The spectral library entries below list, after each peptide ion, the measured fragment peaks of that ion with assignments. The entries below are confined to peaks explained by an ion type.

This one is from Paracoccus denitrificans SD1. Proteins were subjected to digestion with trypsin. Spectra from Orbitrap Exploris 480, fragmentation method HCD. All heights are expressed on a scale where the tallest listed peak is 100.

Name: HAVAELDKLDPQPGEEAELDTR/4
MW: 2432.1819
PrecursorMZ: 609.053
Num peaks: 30
171.113 46 int(AV)
175.119 29 y1
181.108 16 a2
201.087 27 int(AE)
209.104 63 b2
226.118 24 int(PQ)
242.150 28 int(AVA)
276.166 100 y2
284.124 43 int(PGE)
308.172 20 b3
379.209 12 b4
391.192 23 y3
413.167 25 int(PGEE)
489.278 17 b9(2+)
504.277 37 y4
508.250 24 b5
546.788 78 b10(2+)
558.761 44 y10(2+)
595.311 12 b11(2+)
615.310 12 y5-18
633.319 51 y5
650.836 20 b12-17(2+)
659.343 85 b12(2+)
704.355 59 y6
736.365 21 b7
833.398 42 y7
962.444 26 y8
1019.462 38 y9
1092.572 33 b10
1116.514 53 y10
Probability correct: 99%

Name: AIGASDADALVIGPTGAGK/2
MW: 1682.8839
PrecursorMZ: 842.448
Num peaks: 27
129.102 6 y1-18
157.134 41 a2
171.113 3 int(IG)
185.128 24 b2
187.071 3 int(DA)
204.134 9 y2
242.150 42 b3
285.193 8 a4
313.185 12 b4
331.126 7 int(GASD)
332.192 7 y4
530.293 24 y6
569.302 3 y7-18
587.315 100 y7
683.297 7 b8-18
700.400 67 y8
754.342 6 b9-18
772.350 9 b9
799.465 40 y9
885.432 8 b10
912.552 27 y10
983.589 22 y11
1098.622 25 y12
1169.654 19 y13
1284.681 17 y14
1371.707 28 y15
1499.775 20 y17
Probability correct: 99%

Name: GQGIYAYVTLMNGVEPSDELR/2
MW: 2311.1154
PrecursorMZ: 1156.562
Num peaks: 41
175.119 12 y1
186.087 21 b2
235.108 7 int(YA)
243.109 34 b3
288.204 13 y2
328.198 19 a4
334.177 10 int(GIY)
356.192 14 b4
398.169 6 int(YAY)
405.212 9 int(GIYA)
417.248 22 y3
491.262 11 a5
502.227 5 b5-17
519.257 7 b5
562.301 13 a6
572.282 6 b6-18
573.271 8 b6-17
590.294 10 b6
699.337 5 y6-17
716.357 98 y6
725.362 9 a7
735.351 9 b7-18
753.361 8 b7
824.426 5 a8
834.415 6 b8-18
835.406 6 b8-17
845.398 44 y7
852.428 10 b8
935.460 6 b9-18
944.468 8 y8
953.465 7 b9
1001.489 43 y9
1098.512 7 y10-17
1115.533 57 y10
1246.573 80 y11
1359.656 44 y12
1460.706 100 y13
1559.772 58 y14
1705.821 5 y15-17
1722.836 46 y15
1793.872 36 y16
Probability correct: 99%

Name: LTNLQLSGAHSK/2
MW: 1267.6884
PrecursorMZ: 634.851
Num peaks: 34
101.071 22 Imm-Q
110.072 30 Imm-H
129.102 44 y1-18
147.113 23 y1
187.144 44 a2
197.129 27 b2-18
200.139 52 int(NL-28)
215.139 50 b2
216.098 37 int(TN)
225.097 8 int(HS)
228.134 19 int(NL)
234.145 34 y2
242.150 12 int(LQ)
311.170 54 b3-18
329.182 73 b3
356.193 12 int(NLQ)
371.204 44 y3
414.273 26 a4
442.264 24 b4
470.765 10 y9(2+)
499.264 32 y5
519.273 7 y10-17(2+)
553.293 6 b5-17
568.285 12 y6-18
570.323 11 b5
578.311 11 y11(2+)
586.294 91 y6
625.848 10 p-18(2+)
699.378 100 y7
809.421 7 y8-18
810.411 57 y8-17
827.437 67 y8
940.522 44 y9
1037.540 8 y10-17
Probability correct: 99%

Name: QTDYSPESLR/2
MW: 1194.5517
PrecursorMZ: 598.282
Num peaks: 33
84.045 20 Imm-E-18
86.097 25 Imm-L/I
101.072 29 a1
102.055 4 Imm-E
112.087 5 Imm-R-17
136.076 96 Imm-Y
175.119 34 y1
183.113 3 int(SL-18)
185.092 17 int(SP)
201.123 3 int(SL)
202.119 10 a2
212.103 20 b2-18
213.086 5 b2-17
227.102 3 int(PE)
230.113 5 b2
233.092 4 int(YS-18)
251.101 8 int(YS)
301.169 16 y5(2+)
327.129 14 b3-18
328.113 11 b3-17
375.234 14 y3
463.184 9 int(DYSP)
491.180 4 b4-17
504.280 4 y4
577.220 4 b5-18
578.209 9 b5-17
584.306 3 y5-17
589.278 67 p-18(2+)
601.330 100 y5
688.363 70 y6
851.422 30 y7
966.453 53 y8
1067.496 11 y9
Probability correct: 99%

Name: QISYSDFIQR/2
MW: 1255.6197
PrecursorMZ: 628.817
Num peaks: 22
101.071 11 a1
120.081 6 Imm-F
136.076 52 Imm-Y
175.119 20 y1
214.155 73 a2
223.108 25 int(SY-28)
224.139 16 b2-18
225.123 6 b2-17
242.150 14 b2
251.103 9 int(SY)
286.149 6 y2-17
303.177 10 y2
311.170 6 b3-18
312.154 9 b3-17
416.261 9 y3
563.330 33 y4
619.812 42 p-18(2+)
678.356 19 y5
765.389 61 y6
928.452 22 y7
1015.483 100 y8
1128.574 6 y9
Probability correct: 99%